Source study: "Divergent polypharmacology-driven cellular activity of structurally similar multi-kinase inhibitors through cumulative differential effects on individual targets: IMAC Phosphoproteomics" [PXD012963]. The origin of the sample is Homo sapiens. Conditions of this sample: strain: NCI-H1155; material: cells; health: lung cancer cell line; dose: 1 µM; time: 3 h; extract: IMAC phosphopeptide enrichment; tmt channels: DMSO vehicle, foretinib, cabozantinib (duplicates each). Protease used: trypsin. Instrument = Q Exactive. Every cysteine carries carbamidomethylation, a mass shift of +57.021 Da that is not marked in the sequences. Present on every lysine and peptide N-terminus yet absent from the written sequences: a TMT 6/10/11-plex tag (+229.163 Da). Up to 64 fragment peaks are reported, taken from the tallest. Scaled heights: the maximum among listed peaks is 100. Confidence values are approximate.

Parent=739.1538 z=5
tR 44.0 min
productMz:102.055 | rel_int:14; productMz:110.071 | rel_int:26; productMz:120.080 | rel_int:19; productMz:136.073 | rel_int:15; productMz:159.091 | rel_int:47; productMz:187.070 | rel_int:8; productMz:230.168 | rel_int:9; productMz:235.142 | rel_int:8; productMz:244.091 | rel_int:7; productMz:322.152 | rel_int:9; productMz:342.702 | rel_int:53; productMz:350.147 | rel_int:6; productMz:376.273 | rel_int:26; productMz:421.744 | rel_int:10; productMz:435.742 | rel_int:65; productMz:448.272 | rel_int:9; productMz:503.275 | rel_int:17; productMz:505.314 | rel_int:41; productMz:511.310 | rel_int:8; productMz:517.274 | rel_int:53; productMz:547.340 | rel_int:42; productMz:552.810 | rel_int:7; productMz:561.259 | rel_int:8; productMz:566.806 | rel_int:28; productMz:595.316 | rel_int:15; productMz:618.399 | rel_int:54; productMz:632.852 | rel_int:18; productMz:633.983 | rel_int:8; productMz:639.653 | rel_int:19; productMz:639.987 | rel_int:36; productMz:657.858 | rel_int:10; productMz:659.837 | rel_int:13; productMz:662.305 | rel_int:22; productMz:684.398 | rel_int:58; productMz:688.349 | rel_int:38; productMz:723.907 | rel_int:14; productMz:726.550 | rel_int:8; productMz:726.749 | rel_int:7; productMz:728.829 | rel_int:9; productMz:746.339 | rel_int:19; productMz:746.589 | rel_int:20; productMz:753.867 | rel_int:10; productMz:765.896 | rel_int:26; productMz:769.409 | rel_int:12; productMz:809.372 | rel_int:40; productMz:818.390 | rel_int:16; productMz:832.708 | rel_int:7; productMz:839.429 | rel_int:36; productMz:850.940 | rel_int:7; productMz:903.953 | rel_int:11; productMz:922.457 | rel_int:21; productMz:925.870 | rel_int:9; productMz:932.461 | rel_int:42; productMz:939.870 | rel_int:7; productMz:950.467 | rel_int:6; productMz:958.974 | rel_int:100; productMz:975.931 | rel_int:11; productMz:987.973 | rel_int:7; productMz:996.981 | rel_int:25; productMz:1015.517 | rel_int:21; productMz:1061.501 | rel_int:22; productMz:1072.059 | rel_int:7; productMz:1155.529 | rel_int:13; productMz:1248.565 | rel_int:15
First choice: AFVHWYVGEGMEEGEFSEAREDM(+15.99)AALEK
Confidence: 0.99
Mods: oxidation on M23
Mass error: -1.4 ppm
Measured neutral mass: 3690.733 Da
Annotation:
productMz:102.055 | rel_int:14 | ann:immonium E; productMz:110.071 | rel_int:26 | ann:immonium H; productMz:120.080 | rel_int:19 | ann:immonium F; productMz:136.073 | rel_int:15 | ann:immonium Y; productMz:159.091 | rel_int:47 | ann:immonium W; productMz:187.070 | rel_int:8 | ann:GE internal; productMz:230.168 | rel_int:9 | ann:tag ion; productMz:235.142 | rel_int:8 | ann:none; productMz:244.091 | rel_int:7 | ann:GEG internal; productMz:322.152 | rel_int:9 | ann:WY-CO internal; productMz:342.702 | rel_int:53 | ann:b4²⁺; productMz:350.147 | rel_int:6 | ann:WY internal; productMz:376.273 | rel_int:26 | ann:y1; productMz:421.744 | rel_int:10 | ann:none; productMz:435.742 | rel_int:65 | ann:b5²⁺; productMz:448.272 | rel_int:9 | ann:b2; productMz:503.275 | rel_int:17 | ann:none; productMz:505.314 | rel_int:41 | ann:y2; productMz:511.310 | rel_int:8 | ann:none; productMz:517.274 | rel_int:53 | ann:b6²⁺; productMz:547.340 | rel_int:42 | ann:b3; productMz:552.810 | rel_int:7 | ann:none; productMz:561.259 | rel_int:8 | ann:none; productMz:566.806 | rel_int:28 | ann:b7²⁺; productMz:595.316 | rel_int:15 | ann:b8²⁺; productMz:618.399 | rel_int:54 | ann:y3; productMz:632.852 | rel_int:18 | ann:none; productMz:633.983 | rel_int:8 | ann:none; productMz:639.653 | rel_int:19 | ann:none; productMz:639.987 | rel_int:36 | ann:none; productMz:657.858 | rel_int:10 | ann:none; productMz:659.837 | rel_int:13 | ann:b9²⁺; productMz:662.305 | rel_int:22 | ann:none; productMz:684.398 | rel_int:58 | ann:b4; productMz:688.349 | rel_int:38 | ann:b10²⁺; productMz:723.907 | rel_int:14 | ann:none; productMz:726.550 | rel_int:8 | ann:none; productMz:726.749 | rel_int:7 | ann:none; productMz:728.829 | rel_int:9 | ann:none; productMz:746.339 | rel_int:19 | ann:none; productMz:746.589 | rel_int:20 | ann:none; productMz:753.867 | rel_int:10 | ann:b11²⁺; productMz:765.896 | rel_int:26 | ann:none; productMz:769.409 | rel_int:12 | ann:none; productMz:809.372 | rel_int:40 | ann:none; productMz:818.390 | rel_int:16 | ann:b12²⁺; productMz:832.708 | rel_int:7 | ann:none; productMz:839.429 | rel_int:36 | ann:none; productMz:850.940 | rel_int:7 | ann:none; productMz:903.953 | rel_int:11 | ann:none; productMz:922.457 | rel_int:21 | ann:none; productMz:925.870 | rel_int:9 | ann:none; productMz:932.461 | rel_int:42 | ann:none; productMz:939.870 | rel_int:7 | ann:none; productMz:950.467 | rel_int:6 | ann:none; productMz:958.974 | rel_int:100 | ann:none; productMz:975.931 | rel_int:11 | ann:none; productMz:987.973 | rel_int:7 | ann:none; productMz:996.981 | rel_int:25 | ann:none; productMz:1015.517 | rel_int:21 | ann:none; productMz:1061.501 | rel_int:22 | ann:none; productMz:1072.059 | rel_int:7 | ann:none; productMz:1155.529 | rel_int:13 | ann:none; productMz:1248.565 | rel_int:15 | ann:none